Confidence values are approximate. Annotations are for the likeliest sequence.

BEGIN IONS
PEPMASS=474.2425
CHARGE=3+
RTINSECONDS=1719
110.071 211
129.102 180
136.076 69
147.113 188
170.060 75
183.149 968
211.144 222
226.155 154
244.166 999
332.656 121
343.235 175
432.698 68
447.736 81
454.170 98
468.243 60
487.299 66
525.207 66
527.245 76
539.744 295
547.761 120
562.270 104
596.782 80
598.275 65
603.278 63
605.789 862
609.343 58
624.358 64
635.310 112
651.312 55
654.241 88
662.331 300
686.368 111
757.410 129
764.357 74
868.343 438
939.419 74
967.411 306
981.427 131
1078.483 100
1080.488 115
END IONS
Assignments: {"147.113": "y_1", "244.166": "y_2", "343.235": "y_3", "686.368": "y_6", "757.410": "y_7", "447.736": "y_8++", "562.270": "y_11++", "605.789": "y_12++", "662.331": "y_13++", "211.144": "b_2", "527.245": "b_6", "332.656": "b_7++", "432.698": "b_9++", "1078.483": "b_11", "539.744": "b_11++", "129.102": "y_1-H2O", "226.155": "y_2-H2O", "596.782": "y_12-H2O++", "183.149": "a_2", "110.071": "Imm-H"}
Plausible peptides:
1) PISGGDHAEVDVPK | confident, 99%
Modified residues: none
Formula: C61H97N17O22
Monoisotopic mass: 1419.6994 Da
Bond coverage: 10 of 13
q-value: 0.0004
Observed mass: 1419.706 Da

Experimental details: Taxon: Homo sapiens. The sample: material: colon biopsy tissue; clinical group: severe ulcerative colitis; treatment: none (no infliximab history). The proteins were cleaved with trypsin. Recorded with HCD fragmentation (instrument: Orbitrap Exploris 480).